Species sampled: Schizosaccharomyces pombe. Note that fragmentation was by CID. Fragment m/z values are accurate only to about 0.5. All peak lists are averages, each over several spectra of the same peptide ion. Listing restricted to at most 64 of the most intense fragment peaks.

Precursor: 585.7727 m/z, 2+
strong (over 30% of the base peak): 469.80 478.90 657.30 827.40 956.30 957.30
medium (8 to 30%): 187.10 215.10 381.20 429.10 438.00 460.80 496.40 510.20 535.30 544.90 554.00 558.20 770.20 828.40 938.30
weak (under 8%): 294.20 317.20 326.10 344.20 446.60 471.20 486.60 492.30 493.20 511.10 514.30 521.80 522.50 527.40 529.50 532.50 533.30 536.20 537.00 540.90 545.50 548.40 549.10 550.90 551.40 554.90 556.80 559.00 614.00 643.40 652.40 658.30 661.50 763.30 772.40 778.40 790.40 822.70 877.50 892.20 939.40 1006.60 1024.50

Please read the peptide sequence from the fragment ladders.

With a charge of 2+, the precursor at m/z 585.7727 amounts to 1169.531 Da as a neutral molecule.

y series (read from the C-terminus; start 19.018, water plus a proton):
y2 294.20: +275.18 = maybe F + K/Q, or K/Q + M(+15.99); order not shown
y3 381.20: +87.00 = S
y4 510.20: +129.00 = E
y5 657.30: +147.10 = tentatively F, or M(+15.99)
y6 770.20: +112.90 = L/I
y7 827.40: +57.20 = G
y8 956.30: +128.90 = E
Spacing between the final y ion and MH+: 214.24 = maybe D + V, or L/I + T; order not shown

From the N-terminus, the b series, with one proton (1.007) as its origin:
b2 215.10: +214.09 = maybe D + V, or L/I + T; order not shown
b3 344.20: +129.10 = E
b5 514.30: +170.10 = maybe A + V, or G + L/I; order not shown
b7 790.40: +276.10 = maybe E + F, or E + M(+15.99), or L/I + Y; order not shown
b8 877.50: +87.10 = S
b9 1024.50: +147.00 = tentatively F, or M(+15.99)
(MH+ - H2O) less the final b ion: 128.03 = K/Q

Partial sequence: [214.09]EGL[147.10]ES[147.00](K/Q). L is written for L/I.

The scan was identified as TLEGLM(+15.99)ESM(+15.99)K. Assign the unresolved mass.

TL accounts for the 214.09 gap (calc. 214.132).
M(+15.99) accounts for the 147.10 gap (calc. 147.035).
M(+15.99) accounts for the 147.00 gap (calc. 147.035).
Whole peptide: calculated 1169.531 Da, measured 1169.531.

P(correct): 99%
Peak labels: 187.10 = a2 | 215.10 = b2 | 294.20 = y2 | 326.10 = b3-H2O | 344.20 = b3 | 381.20 = y3 | 469.80 = y8-H2O^2 | 478.90 = y8^2 | 492.30 = y4-H2O | 493.20 = y4-NH3 | 496.40 = b5-H2O | 510.20 = y4 | 511.10 = y4+i | 514.30 = b5 | 535.30 = y9^2 | 643.40 = b6-H2O | 657.30 = y5 | 658.30 = y5+i | 770.20 = y6 | 772.40 = b7-H2O | 790.40 = b7 | 827.40 = y7 | 828.40 = y7+i | 877.50 = b8 | 956.30 = y8 | 957.30 = y8+i | 1024.50 = b9